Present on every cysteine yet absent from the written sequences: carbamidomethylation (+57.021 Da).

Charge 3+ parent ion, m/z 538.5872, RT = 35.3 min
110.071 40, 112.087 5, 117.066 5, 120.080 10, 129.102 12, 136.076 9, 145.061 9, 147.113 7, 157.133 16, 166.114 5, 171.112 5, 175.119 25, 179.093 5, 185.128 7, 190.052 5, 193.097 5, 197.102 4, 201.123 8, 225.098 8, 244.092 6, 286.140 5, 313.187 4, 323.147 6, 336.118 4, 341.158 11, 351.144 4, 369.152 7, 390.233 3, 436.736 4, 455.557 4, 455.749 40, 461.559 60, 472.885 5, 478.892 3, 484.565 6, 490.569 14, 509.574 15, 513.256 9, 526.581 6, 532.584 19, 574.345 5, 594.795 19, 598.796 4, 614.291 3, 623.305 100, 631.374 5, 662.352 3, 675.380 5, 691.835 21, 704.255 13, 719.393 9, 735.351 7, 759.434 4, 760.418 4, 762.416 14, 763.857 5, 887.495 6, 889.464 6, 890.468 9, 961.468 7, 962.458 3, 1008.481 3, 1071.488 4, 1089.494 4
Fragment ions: 175.119 y1, 166.114 y2++, 390.233 y6++, 455.749 y7++, 594.795 y9++, 623.305 y10++, 691.835 y11++, 461.559 y11+++, 735.351 y12++, 490.569 y12+++, 763.857 y13++, 509.574 y13+++, 145.061 b2, 369.152 b4, 574.345 y4-NH3, 351.144 b4-H2O, 117.066 a2, 341.158 a4, 532.584 precursor-H2O+++, 197.102 internal SH-CO, 225.098 internal SH, 336.118 internal GYD, 110.071 immonium H, 112.087 immonium R-NH3, 120.080 immonium F, 136.076 immonium Y
Candidates:
- SGSHGYDMSTFIRR (99%)
Molecular formula: C68H104N22O22S; Monoisotopic mass: 1612.7416 Da; Precursor error: -1.1 ppm; Backbone bonds with an ion: 9 of 13; Observed mass: 1612.740 Da

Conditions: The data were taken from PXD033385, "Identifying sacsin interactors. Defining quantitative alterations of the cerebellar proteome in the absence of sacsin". The study's record names Homo sapiens and Mus musculus. Recorded for this sample: strain: C57BL/6; material: cerebellum; genotype: wild type; extract: whole tissue lysate (8 M urea); method: Orbitrap Exploris 480. Proteolysis was carried out with trypsin. Fragmentation was done with HCD.